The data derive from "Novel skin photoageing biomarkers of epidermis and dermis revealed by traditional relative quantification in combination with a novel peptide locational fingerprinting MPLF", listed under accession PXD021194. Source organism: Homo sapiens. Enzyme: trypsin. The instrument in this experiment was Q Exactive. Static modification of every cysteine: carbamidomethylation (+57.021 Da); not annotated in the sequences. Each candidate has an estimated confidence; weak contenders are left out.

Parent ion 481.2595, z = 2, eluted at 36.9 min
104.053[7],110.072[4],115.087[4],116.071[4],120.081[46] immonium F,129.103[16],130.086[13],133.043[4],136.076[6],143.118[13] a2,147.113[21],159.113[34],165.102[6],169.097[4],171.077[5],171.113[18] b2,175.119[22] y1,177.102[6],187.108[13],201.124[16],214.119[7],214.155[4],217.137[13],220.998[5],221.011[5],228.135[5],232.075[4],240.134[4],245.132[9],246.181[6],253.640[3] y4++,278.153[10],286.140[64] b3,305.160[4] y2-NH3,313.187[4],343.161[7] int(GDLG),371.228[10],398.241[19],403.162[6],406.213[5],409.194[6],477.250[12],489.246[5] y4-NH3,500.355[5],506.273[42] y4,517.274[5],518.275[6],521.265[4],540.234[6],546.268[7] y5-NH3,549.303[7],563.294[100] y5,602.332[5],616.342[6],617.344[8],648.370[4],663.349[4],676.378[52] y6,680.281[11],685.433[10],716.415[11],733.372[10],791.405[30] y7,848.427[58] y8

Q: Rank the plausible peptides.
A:
  LGDLGPSFR, probability 99%